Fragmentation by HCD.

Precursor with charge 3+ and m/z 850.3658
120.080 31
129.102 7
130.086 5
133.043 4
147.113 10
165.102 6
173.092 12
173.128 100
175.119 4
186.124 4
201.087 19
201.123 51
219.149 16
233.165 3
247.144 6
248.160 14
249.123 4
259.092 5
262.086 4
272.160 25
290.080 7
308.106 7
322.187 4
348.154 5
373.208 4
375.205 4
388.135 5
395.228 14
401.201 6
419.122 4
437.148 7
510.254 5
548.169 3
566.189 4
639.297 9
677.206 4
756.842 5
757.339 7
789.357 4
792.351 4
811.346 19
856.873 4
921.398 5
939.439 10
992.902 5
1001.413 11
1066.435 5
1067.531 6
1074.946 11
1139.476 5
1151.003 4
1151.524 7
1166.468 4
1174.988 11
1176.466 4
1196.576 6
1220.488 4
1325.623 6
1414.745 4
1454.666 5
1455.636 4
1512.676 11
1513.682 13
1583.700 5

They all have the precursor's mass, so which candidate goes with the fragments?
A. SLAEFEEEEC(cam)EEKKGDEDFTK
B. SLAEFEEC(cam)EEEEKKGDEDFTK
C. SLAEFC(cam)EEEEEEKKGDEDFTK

Result: C, SLAEFC(cam)EEEEEEKKGDEDFTK.

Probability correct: 99%
Labelled peaks: 173.128 a2, 201.123 b2, 120.080 imm. F, 272.160 b3, 811.346 y7, 201.087 int. AE, 248.160 y2, 395.228 y3, 173.092 int. AE-CO, 1074.946 y17^2, 1001.413 y16^2, 1174.988 y19^2, 939.439 y8, 147.113 y1, 639.297 y5, 129.102 y1-H2O, 308.106 int. FC(cam), 290.080 int. C(cam)E, 437.148 int. EFC(cam), 1067.531 y9, 401.201 b4, 1196.576 y10, 1325.623 y11, 1454.666 y12, 259.092 int. EE, 1583.700 y13, 992.902 y16-NH3^2, 921.398 y15^2, 348.154 int. AEF, 1139.476 y18^2, 1066.435 y17-NH3^2, 388.135 int. EEE, 510.254 y4, 130.086 y1-NH3, 566.189 int. EFC(cam)E, 419.122 int. C(cam)EE, 792.351 y13^2, 1166.468 y19-NH3^2, 133.043 imm. C(cam), 373.208 a4, 262.086 int. C(cam)E-CO, 856.873 y14^2, 249.123 int. FT, 186.124 int. KG